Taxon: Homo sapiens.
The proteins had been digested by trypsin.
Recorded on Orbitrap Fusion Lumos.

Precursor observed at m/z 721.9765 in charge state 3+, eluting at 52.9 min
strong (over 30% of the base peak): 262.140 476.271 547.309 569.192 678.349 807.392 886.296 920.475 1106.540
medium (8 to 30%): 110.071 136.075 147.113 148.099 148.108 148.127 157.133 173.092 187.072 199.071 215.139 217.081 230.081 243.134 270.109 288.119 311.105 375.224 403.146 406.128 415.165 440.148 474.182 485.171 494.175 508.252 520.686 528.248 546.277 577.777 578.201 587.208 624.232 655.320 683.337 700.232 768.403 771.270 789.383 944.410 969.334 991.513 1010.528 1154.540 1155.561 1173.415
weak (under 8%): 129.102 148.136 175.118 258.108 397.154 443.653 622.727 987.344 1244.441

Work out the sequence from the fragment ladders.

Taking the precursor at m/z 721.9765 with its charge of 3+, we get a neutral mass of 2162.908 Da.

y series read C-terminus first; origin at water plus a proton (19.018):
y1 147.113: +128.095 = K
y2 262.140: +115.027 = D
y3 375.224: +113.084 = L/I
y4 476.271: +101.047 = T
y5 547.309: +71.038 = A
y6 678.349: +131.040 = M
y7 807.392: +129.043 = E
y8 920.475: +113.083 = L/I
y9 991.513: +71.038 = A
y10 1106.540: +115.027 = D
Spacing between the final y ion and MH+: 1057.37 = a gap that this step does not resolve

The b-ion series, read from the N-terminus, with a start of 1.007 (one proton):
b2 311.105: +310.098 = a gap consistent with M(+15.99) + Y
b3 440.148: +129.043 = E
b4 569.192: +129.044 = E
b5 700.232: +131.040 = M
b6 771.270: +71.038 = A
b7 886.296: +115.026 = D
b8 987.344: +101.048 = T
b? 1173.415: +186.071 = a gap consistent with W, or A + D, or E + G
b? 1244.441: +71.026 = A

Joining the ladders at b 987.344 and y 1106.540: 71.04 = A

The steps fix <310.098>EEMADTADALEMATLDK, where a mass stands for residues that they leave open. L is written for L/I.

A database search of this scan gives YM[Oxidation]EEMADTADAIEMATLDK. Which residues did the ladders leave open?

The gap of 310.098 is YM[Oxidation], calculated 310.099.
The whole peptide comes to 2162.906 Da, against 2162.908 measured.

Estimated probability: 98%
Peak assignments: 147.113 = y1; 262.140 = y2; 375.224 = y3; 476.271 = y4; 547.309 = y5; 678.349 = y6; 807.392 = y7; 920.475 = y8; 991.513 = y9; 1106.540 = y10; 311.105 = b2; 440.148 = b3; 569.192 = b4; 700.232 = b5; 771.270 = b6; 886.296 = b7; 987.344 = b8; 1173.415 = b10; 1244.441 = b11; 129.102 = y1-H2O; 789.383 = y7-H2O; 969.334 = b8-H2O; 173.092 = TA internal; 187.072 = AD internal; 199.071 = DT-H2O internal; 215.139 = TL internal; 217.081 = DT internal; 243.134 = IE internal; 258.108 = ADA internal; 270.109 = ADT-H2O internal; 288.119 = ADT internal; 403.146 = DTAD internal; 406.128 = M[Oxidation]EE internal; 136.075 = immonium Y